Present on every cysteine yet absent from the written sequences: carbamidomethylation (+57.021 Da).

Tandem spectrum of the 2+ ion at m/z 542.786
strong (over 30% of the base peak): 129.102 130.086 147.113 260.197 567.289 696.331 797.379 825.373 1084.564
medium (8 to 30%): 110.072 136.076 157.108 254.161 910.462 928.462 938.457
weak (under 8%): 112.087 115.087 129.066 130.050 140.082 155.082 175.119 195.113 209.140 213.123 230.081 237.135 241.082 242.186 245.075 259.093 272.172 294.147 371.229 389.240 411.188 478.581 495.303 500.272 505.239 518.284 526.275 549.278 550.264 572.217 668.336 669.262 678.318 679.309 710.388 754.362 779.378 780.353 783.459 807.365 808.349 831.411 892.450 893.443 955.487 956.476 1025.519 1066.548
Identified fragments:
- 147.11: y1 +K
- 260.20: y2 +I
- 389.24: y3 +E
- 518.28: y4 +E
- 831.41: y7 +PTD
- 928.46: y8 +P
- 254.16: b2 +RP
- 567.29: b5 +PTD
- 696.33: b6 +E
- 825.37: b7 +E
- 938.46: b8 +I
- 129.10: y1-H2O
- 130.09: y1-NH3
- 242.19: y2-H2O
- 371.23: y3-H2O
- 500.27: y4-H2O
- 237.14: b2-NH3
- 549.28: b5-H2O
- 550.26: b5-NH3
- 678.32: b6-H2O
- 679.31: b6-NH3
- 807.37: b7-H2O
- 808.35: b7-NH3
- 668.34: a6
- 797.38: a7
- 910.46: a8
- 1084.56: p
- 195.11: PP internal
- 241.08: EE-H2O internal
- 245.08: DE internal
- 259.09: EE internal
- 411.19: PPTD internal
- 572.22: PTDEE internal
- 112.09: immonium R-NH3
Possible identities: {"RPPTDEEIK": 0.99}
PTMs: none
Theoretical neutral mass: 1083.5560 Da
Explained intensity: 85%
Backbone bonds with an ion: 6 of 8
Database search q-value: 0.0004

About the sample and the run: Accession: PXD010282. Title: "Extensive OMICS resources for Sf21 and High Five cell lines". The study's record names Spodoptera frugiperda and Trichoplusia ni. Sample conditions: strain: Sf21; material: cells; extract: tryptic peptides, high pH reversed-phase prefractionated; method: MaxQuant Andromeda peak list, HCD FTMS. For digestion, trypsin was used. Charge deconvolution was applied to those fragments whose charge was readable.